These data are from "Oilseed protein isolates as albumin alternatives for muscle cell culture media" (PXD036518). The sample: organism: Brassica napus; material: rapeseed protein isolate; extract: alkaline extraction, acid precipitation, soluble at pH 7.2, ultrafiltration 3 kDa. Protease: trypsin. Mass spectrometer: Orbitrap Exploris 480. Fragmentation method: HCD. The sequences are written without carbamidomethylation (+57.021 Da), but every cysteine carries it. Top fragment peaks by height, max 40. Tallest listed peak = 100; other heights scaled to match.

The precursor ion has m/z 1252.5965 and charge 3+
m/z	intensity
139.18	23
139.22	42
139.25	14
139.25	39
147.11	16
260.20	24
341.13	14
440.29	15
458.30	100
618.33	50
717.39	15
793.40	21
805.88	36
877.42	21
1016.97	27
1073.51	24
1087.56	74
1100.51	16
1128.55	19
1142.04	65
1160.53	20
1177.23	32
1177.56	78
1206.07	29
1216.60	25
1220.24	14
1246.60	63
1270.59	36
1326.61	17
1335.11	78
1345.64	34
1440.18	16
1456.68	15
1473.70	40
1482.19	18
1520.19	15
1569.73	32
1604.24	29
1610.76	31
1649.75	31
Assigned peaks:
m/z 147.11: y1 +K
m/z 260.20: y2 +L
m/z 458.30: y4 +PT
m/z 618.33: y5 +C
m/z 717.39: y6 +V
m/z 877.42: y7 +C
m/z 1087.56: y9 +PL
m/z 1216.60: y10 +E
m/z 1345.64: y11 +E
m/z 1473.70: y12 +Q
m/z 1610.76: y13 +H
m/z 805.88: y13²⁺
m/z 1482.19: y24²⁺
m/z 1177.23: y29³⁺
m/z 1220.24: y30³⁺ +Q[Deamidated]
m/z 793.40: b7
m/z 1016.97: b17²⁺
m/z 1073.51: b18²⁺ +L
m/z 1142.04: b19²⁺ +H
m/z 1206.07: b20²⁺ +Q
m/z 1270.59: b21²⁺ +E
m/z 1335.11: b22²⁺ +E
m/z 1440.18: b24²⁺ +PL
m/z 1520.19: b25²⁺ +C
m/z 1569.73: b26²⁺ +V
m/z 1649.75: b27²⁺ +C
m/z 440.29: y4-H2O
m/z 1456.68: y12-NH3
m/z 1326.61: b22-NH3²⁺
m/z 1246.60: p-H2O³⁺
m/z 1177.56: y29³⁺ 13C
Peptide candidates: {"PQ[Deamidated]GPQQRPPLLQQCCNELHQEEPLCVCPTLK": "unlikely, 35%", "PQGPQQ[Deamidated]RPPLLQQCCNELHQEEPLCVCPTLK": "unlikely, 25%", "PQGPQ[Deamidated]QRPPLLQQCCNELHQEEPLCVCPTLK": "unlikely, 25%", "another sequence or form": "unlikely, 15%"}
The doubt is over which residue is modified.
Precursor neutral mass: 3754.768 Da